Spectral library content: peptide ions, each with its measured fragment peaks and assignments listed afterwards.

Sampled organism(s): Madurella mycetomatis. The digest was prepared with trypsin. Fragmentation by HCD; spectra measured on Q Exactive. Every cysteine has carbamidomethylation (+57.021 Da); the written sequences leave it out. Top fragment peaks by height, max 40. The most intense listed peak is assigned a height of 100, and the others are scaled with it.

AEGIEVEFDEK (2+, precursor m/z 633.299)
1) mz 143.1180 abund 64 [internal GI-CO]
2) mz 147.1129 abund 19 [y1]
3) mz 155.0817 abund 32
4) mz 171.1128 abund 22 [internal GI]
5) mz 173.0922 abund 100 [a2]
6) mz 175.1197 abund 13
7) mz 183.1129 abund 22
8) mz 187.0715 abund 16 [internal EG]
9) mz 201.0872 abund 84 [b2]
10) mz 201.1233 abund 29 [internal EV-CO]
11) mz 211.1072 abund 13 [internal EV-H2O]
12) mz 229.1180 abund 27 [internal EV]
13) mz 240.1347 abund 15
14) mz 242.1497 abund 15
15) mz 243.1341 abund 11 [internal IE]
16) mz 245.0759 abund 14 [internal DE]
17) mz 254.1500 abund 12
18) mz 258.1080 abund 86 [b3]
19) mz 258.1446 abund 53 [y2-H2O]
20) mz 263.1028 abund 12 [internal FD]
21) mz 263.1396 abund 11
22) mz 276.1556 abund 54 [y2]
23) mz 282.1459 abund 15 [internal EGI-H2O]
24) mz 299.1387 abund 13
25) mz 300.1559 abund 26 [internal EGI]
26) mz 325.1863 abund 12
27) mz 340.1505 abund 14 [internal EVE-H2O]
28) mz 343.1973 abund 19 [a4]
29) mz 358.1616 abund 18 [internal EVE]
30) mz 371.1919 abund 22 [b4]
31) mz 374.1321 abund 19 [internal EFD-H2O]
32) mz 391.1822 abund 44 [y3]
33) mz 392.1425 abund 15 [internal EFD]
34) mz 538.2521 abund 57 [y4]
35) mz 649.2802 abund 17 [y5-H2O]
36) mz 667.2927 abund 42 [y5]
37) mz 766.3602 abund 41 [y6]
38) mz 877.3978 abund 21 [y7-H2O]
39) mz 895.3983 abund 52 [y7]
40) mz 1065.5073 abund 22 [y9]
ID confidence: near certain, 99%